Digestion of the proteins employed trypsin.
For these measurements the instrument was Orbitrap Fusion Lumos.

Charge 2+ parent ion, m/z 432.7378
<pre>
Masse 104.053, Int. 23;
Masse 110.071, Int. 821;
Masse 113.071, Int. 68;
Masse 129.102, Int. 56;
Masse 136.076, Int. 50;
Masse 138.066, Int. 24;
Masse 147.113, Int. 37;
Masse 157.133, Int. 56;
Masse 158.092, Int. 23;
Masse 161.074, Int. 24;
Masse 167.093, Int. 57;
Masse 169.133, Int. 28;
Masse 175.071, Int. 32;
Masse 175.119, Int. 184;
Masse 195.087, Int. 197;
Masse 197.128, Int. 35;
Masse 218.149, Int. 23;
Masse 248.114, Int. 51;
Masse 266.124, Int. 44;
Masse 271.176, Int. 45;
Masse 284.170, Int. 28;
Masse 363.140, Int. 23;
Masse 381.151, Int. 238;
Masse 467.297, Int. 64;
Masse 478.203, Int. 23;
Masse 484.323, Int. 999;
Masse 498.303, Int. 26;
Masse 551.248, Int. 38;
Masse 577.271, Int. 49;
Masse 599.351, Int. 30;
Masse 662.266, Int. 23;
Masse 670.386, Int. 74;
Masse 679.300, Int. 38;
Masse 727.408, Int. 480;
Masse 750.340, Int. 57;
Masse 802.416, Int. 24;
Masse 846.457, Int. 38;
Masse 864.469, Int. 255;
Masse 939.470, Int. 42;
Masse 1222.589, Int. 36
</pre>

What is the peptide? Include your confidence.
HGADPVLR (firm)

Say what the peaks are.
y1+ (175.12) | y4+ (484.32) | y5+ (599.35) | y6+ (670.39) | y7+ (727.41) | b2+ (195.09) | b3+ (266.12) | b4+ (381.15) | b5+ (478.20) | b6+ (577.27) | y1-NH3+ (158.09) | y2-NH3+ (271.18) | y4-NH3+ (467.30) | b3-H2O+ (248.11) | b4-H2O+ (363.14) | a2+ (167.09) | precursor+ (864.47) | PV-CO internal (169.13) | PV internal (197.13) | Imm-H (110.07)

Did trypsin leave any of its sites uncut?
None present.

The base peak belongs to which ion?
What appears at m/z 484.323 is y4+, namely the last 4 residues (PVLR), charge 1+.

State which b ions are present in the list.
b2, b3, b4, b5 and b6.